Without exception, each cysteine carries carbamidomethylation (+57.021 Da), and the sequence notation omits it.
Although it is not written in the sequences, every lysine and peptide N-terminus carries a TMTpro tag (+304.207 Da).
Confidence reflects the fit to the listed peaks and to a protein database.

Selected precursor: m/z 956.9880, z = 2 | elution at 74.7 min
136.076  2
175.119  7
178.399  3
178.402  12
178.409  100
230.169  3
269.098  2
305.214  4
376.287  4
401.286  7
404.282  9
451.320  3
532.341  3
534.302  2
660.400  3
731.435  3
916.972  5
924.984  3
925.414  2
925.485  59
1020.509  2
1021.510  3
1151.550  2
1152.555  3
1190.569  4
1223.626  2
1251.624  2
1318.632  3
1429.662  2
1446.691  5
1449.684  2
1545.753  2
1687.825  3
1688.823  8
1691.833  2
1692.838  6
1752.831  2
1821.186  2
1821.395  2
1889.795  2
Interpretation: VQQACEMVM[+15.9949]DILR
Est. probability: 0.85
Mods: oxidation on M9
Monoisotopic mass: 1911.9541 Da
Error: +3.8 ppm
Cleavages seen: 8 of 12
Protein match: Far upstream element-binding protein 2 (KHSRP, Q92945)
Ions assigned:
y1+ 175.119
y3+ 401.286
b1+ 404.282
b2+ 532.341
b3+ 660.400
b4+ 731.435
b6+ 1020.509
b7+ 1151.550
a1+ 376.287
precursor-CH4SO++ 924.984
intact tag 305.214
b6+ isotope 1021.510
b7+ isotope 1152.555

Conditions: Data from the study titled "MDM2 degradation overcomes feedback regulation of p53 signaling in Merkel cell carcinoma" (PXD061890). Sampled organism(s): Homo sapiens. The proteins had been digested by trypsin. Fragmentation by HCD; spectra measured on Orbitrap Fusion Lumos.